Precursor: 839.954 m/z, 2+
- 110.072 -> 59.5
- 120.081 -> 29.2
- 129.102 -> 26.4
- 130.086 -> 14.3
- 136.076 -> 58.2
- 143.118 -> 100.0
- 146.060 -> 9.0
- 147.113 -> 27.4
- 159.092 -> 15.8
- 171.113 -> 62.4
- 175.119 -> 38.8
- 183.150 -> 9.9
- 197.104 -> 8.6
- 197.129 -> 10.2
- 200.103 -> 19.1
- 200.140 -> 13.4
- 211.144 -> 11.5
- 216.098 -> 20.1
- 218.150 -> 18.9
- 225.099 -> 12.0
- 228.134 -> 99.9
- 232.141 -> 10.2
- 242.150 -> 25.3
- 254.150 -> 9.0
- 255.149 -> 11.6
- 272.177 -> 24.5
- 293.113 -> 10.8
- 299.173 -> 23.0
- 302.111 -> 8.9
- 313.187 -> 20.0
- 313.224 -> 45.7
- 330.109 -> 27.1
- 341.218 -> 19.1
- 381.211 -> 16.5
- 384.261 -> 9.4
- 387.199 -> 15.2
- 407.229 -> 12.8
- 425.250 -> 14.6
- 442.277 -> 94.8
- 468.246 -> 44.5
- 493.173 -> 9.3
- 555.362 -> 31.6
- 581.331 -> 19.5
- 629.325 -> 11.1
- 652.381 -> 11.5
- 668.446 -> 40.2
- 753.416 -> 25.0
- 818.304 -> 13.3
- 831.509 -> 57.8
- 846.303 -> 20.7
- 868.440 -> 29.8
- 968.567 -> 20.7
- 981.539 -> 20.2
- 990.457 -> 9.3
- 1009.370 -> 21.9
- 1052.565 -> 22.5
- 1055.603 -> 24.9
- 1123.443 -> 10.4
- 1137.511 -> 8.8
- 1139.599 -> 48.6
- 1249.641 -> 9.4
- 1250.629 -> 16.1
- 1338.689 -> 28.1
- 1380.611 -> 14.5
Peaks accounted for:
  147.11 y1
  218.15 y2
  381.21 y3
  468.25 y4
  581.33 y5
  753.42 y7
  868.44 y8
  1052.57 y10
  1139.60 y11
  1338.69 y13
  171.11 b2
  228.13 b3
  341.22 b4
  129.10 y1-H2O
  130.09 y1-NH3
  1249.64 y12-H2O
  1250.63 y12-NH3
  143.12 a2
  200.14 a3
  313.22 a4
  200.10 internal AQ
  216.10 internal QS
  242.15 internal GIA
  313.19 internal IAQ
  136.08 immonium Y
Putative peptide: AVGIAQSALDTAISYAK [0.99]
Chemical formula: C74H123N19O25 | Share of listed intensity explained: 51% | Backbone bonds with an ion: 12 of 16 | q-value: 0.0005 | Neutral mass: 1677.893 Da | Specificity: one end was not made by the enzyme | Order not shown by the fragments: A1-V2, A5-Q6, A8-L9, T11-A12

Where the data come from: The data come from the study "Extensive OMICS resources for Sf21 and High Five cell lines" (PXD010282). Organisms in this study: Spodoptera frugiperda and Trichoplusia ni. Cell pellets lysed by sonication in RapiGest, reduced/alkylated, TCA precipitated, LysC/trypsin digested, HLB desalted, offline high-pH RP fractionation into 10 pooled fractions; nanoLC-MS/MS DDA HCD on Orbitrap Fusion Lumos. Sample details: strain: Sf21; material: cells; extract: tryptic peptides, high pH reversed-phase prefractionated; method: MaxQuant Andromeda peak list, HCD FTMS. The protein sample was treated with trypsin for digestion. Note that fragments of known charge are reported as if singly charged.